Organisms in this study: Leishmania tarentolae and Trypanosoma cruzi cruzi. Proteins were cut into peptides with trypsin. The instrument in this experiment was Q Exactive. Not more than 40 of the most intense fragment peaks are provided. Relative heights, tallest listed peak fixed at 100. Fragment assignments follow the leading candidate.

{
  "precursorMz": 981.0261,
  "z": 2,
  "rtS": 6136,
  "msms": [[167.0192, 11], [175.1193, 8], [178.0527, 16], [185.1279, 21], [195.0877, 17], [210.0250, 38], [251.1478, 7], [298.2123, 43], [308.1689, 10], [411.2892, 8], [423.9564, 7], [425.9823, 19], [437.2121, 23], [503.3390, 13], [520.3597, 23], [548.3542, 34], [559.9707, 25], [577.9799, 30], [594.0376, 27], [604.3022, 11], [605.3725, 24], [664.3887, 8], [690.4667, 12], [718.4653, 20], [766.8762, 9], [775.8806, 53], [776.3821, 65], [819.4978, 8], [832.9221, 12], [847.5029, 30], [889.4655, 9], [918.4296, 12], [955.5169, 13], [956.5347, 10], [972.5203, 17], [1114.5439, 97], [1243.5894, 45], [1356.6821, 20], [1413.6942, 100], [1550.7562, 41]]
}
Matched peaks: 175.1193 y1, 604.3022 y5, 918.4296 y8, 1114.5439 y10, 1243.5894 y11, 1356.6821 y12, 1413.6942 y13, 1550.7562 y14, 775.8806 y14++, 185.1279 b2, 298.2123 b3, 411.2892 b4, 548.3542 b5, 605.3725 b6, 718.4653 b7, 847.5029 b8, 766.8762 y14-H2O++, 520.3597 a5, 690.4667 a7, 972.5203 precursor-NH3++, 195.0877 int. HG, 251.1478 int. LH, 308.1689 int. LHG, 437.2121 int. HGLE, 776.3821 y14++ 13C
Peptide call: IALLHGLEPVANETAQER
Certainty: 99%
Mods: none | Molecular formula: C85H141N25O28 | Precursor mass error: -0.1 ppm | Share of listed intensity explained: 75% | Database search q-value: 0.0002 | Observed mass: 1960.038 Da | Residues the ladder does not order: I1-A2, P9-V10, A11-E13, T14-E17